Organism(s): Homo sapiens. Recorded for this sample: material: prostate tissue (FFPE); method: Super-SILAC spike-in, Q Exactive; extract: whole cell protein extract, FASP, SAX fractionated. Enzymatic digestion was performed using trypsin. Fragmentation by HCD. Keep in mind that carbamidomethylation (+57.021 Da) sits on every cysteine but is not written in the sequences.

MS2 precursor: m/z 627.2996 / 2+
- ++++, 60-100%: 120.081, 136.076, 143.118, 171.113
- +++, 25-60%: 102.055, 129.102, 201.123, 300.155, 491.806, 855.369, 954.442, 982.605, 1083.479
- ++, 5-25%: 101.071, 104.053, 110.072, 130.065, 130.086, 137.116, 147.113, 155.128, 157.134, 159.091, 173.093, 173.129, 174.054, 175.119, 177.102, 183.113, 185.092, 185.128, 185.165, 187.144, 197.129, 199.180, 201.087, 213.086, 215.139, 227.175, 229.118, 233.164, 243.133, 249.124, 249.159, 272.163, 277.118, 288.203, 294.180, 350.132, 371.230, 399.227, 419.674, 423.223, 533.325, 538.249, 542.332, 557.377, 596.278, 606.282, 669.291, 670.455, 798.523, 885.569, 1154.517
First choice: VAEVWMDEFK
Estimated probability: 99%
Alternative assignments: none found
Modifications: none
Formula: C58H84N12O17S
Monoisotopic mass: 1252.5798 Da
Share of listed intensity explained: 65%
Bonds covered: 9 of 9
Protein match: Polypeptide N-acetylgalactosaminyltransferase 18 (GALNT18, Q6P9A2)
Protein positions: 405-414
Species: Homo sapiens
Precursor neutral mass: 1252.585 Da
Order taken from the database: none
What each peak is: 147.113 -> y(1); 294.180 -> y(2); 423.223 -> y(3); 538.249 -> y(4); 669.291 -> y(5); 855.369 -> y(6); 954.442 -> y(7); 1083.479 -> y(8); 1154.517 -> y(9); 171.113 -> b(2); 300.155 -> b(3); 399.227 -> b(4); 129.102 -> y(1)-H2O; 130.086 -> y(1)-NH3; 419.674 -> y(6)-NH3 2+; 143.118 -> a(2); 272.163 -> a(3); 371.230 -> a(4); 173.093 -> internal AE-CO; 201.087 -> internal AE; 201.123 -> internal EV-CO; 229.118 -> internal EV; 249.124 -> internal EF-CO; 277.118 -> internal EF; 102.055 -> imm E; 104.053 -> imm M; 120.081 -> imm F; 159.091 -> imm W